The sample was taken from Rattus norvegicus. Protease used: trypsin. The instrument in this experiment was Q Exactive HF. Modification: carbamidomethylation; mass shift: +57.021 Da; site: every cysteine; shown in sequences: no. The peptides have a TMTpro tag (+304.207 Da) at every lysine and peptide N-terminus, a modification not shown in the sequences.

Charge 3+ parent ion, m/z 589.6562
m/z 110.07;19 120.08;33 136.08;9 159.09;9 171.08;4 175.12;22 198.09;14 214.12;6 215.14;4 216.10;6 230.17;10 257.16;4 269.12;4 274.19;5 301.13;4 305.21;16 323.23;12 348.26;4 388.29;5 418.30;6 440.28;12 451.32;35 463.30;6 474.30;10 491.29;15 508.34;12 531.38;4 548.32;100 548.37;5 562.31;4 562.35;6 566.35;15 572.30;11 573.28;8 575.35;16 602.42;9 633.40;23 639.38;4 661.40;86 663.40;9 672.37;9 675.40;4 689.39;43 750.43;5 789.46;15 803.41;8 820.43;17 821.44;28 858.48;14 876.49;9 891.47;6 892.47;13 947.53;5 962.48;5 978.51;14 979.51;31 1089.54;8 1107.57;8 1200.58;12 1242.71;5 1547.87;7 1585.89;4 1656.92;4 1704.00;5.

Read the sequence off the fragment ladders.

The neutral mass calculated from the precursor m/z 589.6562 and charge 3+ is 1765.947 Da.

Start at 19.018 (water plus a proton) and follow the y series from the C-terminus:
y1 175.12: +156.10 = R
y2 274.19: +99.07 = V
y4 474.30: +200.11 = possibly L/I + S, or T + V (order not shown)
y5 575.35: +101.05 = T
y6 689.39: +114.04 = N
y7 820.43: +131.04 = M
y8 891.47: +71.04 = A
y9 978.51: +87.04 = S
From the end of the y ladder to the whole peptide (MH+): 788.44 = a gap of unknown composition

Take a proton (1.007) as the start and read the b series from the N-terminus:
b1 491.29: +490.28 = W with the terminal +304.21
b2 548.32: +57.03 = G
b3 661.40: +113.08 = L/I
b4 789.46: +128.06 = Q
b5 876.49: +87.03 = S
b6 947.53: +71.04 = A

Putting the steps together: WGLQSAMNT{200.11}VR. This is not a full sequence. Any L could be I.

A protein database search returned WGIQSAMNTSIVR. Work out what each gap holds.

Gap 200.11 -> SI (200.116)
The whole peptide comes to 1765.947 Da, against 1765.947 measured.

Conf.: 99%
Fragment assignments:
* 548.32 = b2
* 661.40 = b3
* 689.39 = y6
* 633.40 = a3
* 175.12 = y1
* 820.43 = y7
* 575.35 = y5
* 305.21 = intact tag
* 491.29 = b1
* 789.46 = b4
* 978.51 = y9
* 858.48 = b5-H2O
* 198.09 = QS-H2O internal
* 474.30 = y4
* 672.37 = y6-NH3
* 159.09 = immonium W
* 876.49 = b5
* 1089.54 = y10-NH3
* 803.41 = y7-NH3
* 216.10 = QS internal
* 891.47 = y8
* 463.30 = a1
* 947.53 = b6
* 274.19 = y2
* 257.16 = y2-NH3